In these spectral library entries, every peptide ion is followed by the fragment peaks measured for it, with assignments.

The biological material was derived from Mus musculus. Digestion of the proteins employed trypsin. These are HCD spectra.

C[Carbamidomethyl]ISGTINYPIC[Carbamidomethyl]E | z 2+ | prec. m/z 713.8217
102.055 8 imm. E
110.071 17
120.081 8
129.102 8
130.050 4 y1-H2O
133.043 34 a1
136.076 23 imm. Y
147.113 6
148.060 9 y1
159.076 6 int GT
159.113 5
181.108 6
183.149 16 int PI-CO
199.071 4
201.123 4 int IS
209.103 12
211.144 12 int PI
244.165 7
246.043 6
246.127 24 a2
256.634 6
270.632 9
273.054 8
274.122 17 b2
280.165 4
290.080 26 y2-H2O
291.064 14
308.091 100 y2
320.166 4
331.197 7
338.161 4
341.182 5
355.685 5
361.153 6 b3
371.174 15 int PIC[Carbamidomethyl]
390.195 11
399.201 4
421.175 4 y3
439.729 6
443.203 7
468.256 6
501.212 10 b5-H2O
518.228 37 y4
614.296 7 b6-H2O
618.287 4
625.294 5
636.298 7
639.324 12
681.290 7 y5
682.391 4
710.362 11
728.338 5 b7-H2O
746.349 10 b7
779.383 19
783.362 4
797.393 14
868.453 8
891.403 5 b8-H2O
892.388 5 b8-NH3
909.412 13 b8
955.483 13
1026.518 8
1113.551 11
1242.596 8
Match confidence: very strong

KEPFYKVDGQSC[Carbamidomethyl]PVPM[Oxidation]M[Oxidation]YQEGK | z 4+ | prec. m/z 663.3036
101.071 8 imm. Q
105.066 12
110.071 7
116.017 15
120.081 8 imm. F
129.102 100 y1-H2O
133.043 49 imm. C(cam)
136.076 18 imm. Y
147.113 16 y1
169.134 98
175.119 9
181.097 8
204.134 16 y2
229.093 10
240.134 61 b2-H2O
244.166 45
245.096 14
245.129 7
258.145 19 b2
326.110 9
421.211 16
422.167 10
426.887 8
427.219 9 b11^3
439.194 8
444.218 9
476.216 26 y8-CH4SO^2
502.267 12 b4
508.215 66 y8^2
541.288 21
596.804 17 b10^2
624.299 9 y5
631.315 22 b11-H2O^2
639.828 8
640.321 18 b11^2
648.833 19
665.329 22 b5
666.324 9
674.831 12
706.338 13
707.337 15 y6-CH4SO
707.842 23
708.343 28
711.330 15 b12-H2O^2
711.828 15 b12-NH3^2
716.847 8
717.349 9
720.336 41 b12^2
723.380 27
757.377 20
757.877 23
766.383 10
771.333 13 y6
775.341 11
854.370 7 y7-CH4SO
887.427 35
918.372 7 y7
933.415 6
935.466 8
951.425 98 y8-CH4SO
1015.423 96 y8
1022.497 8
1171.515 7
1182.526 22
Match confidence: very strong

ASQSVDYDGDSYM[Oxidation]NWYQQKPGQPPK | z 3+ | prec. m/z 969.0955
101.071 57 imm. Q
129.102 5 y1-H2O
131.082 7 a2
136.076 10 imm. Y
138.055 5
141.066 7 b2-H2O
147.113 4 y1
159.077 8 b2
159.092 5 imm. W
159.113 4
171.077 4
181.061 3
198.087 11 int SQ-H2O
199.072 4
204.087 4
213.124 3
216.098 16 int SQ
223.108 3 int SY-CO
240.135 6
244.166 15 y2
251.103 4 int SY
269.125 15 b3-H2O
283.140 4 int PGQ
285.120 7 int SQS-H2O
287.135 7 b3
297.156 4
302.135 4 int SVD
303.130 5 int SQS
323.208 5 y3-H2O
329.146 4
341.219 100 y3
356.157 26 b4-H2O
374.168 15 b4
412.183 3
413.167 4
427.230 4
445.241 4
455.225 10 b5-H2O
623.352 53 y6
667.352 4
712.462 3
751.447 16 y7
830.417 6
862.481 4 y8-NH3
879.506 7 y8
934.445 7 y15^2
988.470 5 y17-CH4SO^2
990.539 5 y9-NH3
1007.565 12 y9
1020.469 11 y17^2
1045.981 4 y18-CH4SO^2
1077.984 9 y18^2
1127.514 4 y19-CH4SO^2
1159.513 8 y19^2
1160.015 12 y19^2 iso1
1170.627 19 y10
1185.028 8 y20-CH4SO^2
1208.519 5 y20-NH3^2
1217.028 15 y20^2
1267.064 6
1278.078 4 y22-CH4SO^2
1310.079 6 y22^2
1356.708 6 y11
1470.751 7 y12
Match confidence: very strong